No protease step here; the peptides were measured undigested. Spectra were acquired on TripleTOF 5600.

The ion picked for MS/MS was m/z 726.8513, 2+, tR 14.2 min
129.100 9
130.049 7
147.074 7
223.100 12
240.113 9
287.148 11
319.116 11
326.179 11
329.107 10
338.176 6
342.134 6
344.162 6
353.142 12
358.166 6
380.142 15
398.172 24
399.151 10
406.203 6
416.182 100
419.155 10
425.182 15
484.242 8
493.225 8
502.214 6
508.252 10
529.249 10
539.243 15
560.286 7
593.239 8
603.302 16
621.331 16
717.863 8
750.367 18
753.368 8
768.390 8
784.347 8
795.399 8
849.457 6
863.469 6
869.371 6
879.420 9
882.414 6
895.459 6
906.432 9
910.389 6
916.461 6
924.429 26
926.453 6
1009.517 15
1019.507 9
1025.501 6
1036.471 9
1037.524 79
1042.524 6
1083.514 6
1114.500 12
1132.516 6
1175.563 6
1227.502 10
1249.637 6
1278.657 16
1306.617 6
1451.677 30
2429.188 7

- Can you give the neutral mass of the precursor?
  1451.688 Da. Working: subtract the proton mass 1.00728 from the m/z, then multiply by 2.

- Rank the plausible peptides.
  SSLEKSYELPDGQ
P(correct): 0.99

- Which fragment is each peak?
  130.049	y1-NH3
147.074	y1
319.116	y3
380.142	internal SYE
398.172	y4-H2O
399.151	y4-NH3
406.203	internal YEL
416.182	y4
493.225	internal SYEL
529.249	y5
717.863	p-H2O 2+
795.399	b7
906.432	b8-H2O
924.429	b8
1009.517	a9
1019.507	b9-H2O
1036.471	y9
1037.524	b9
1249.637	b11
1278.657	y11
1306.617	b12

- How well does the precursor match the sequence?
  The theoretical value, m/z 726.8463, yields a relative error of +6.9 ppm.

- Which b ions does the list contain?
  b7, b8, b9, b11 and b12.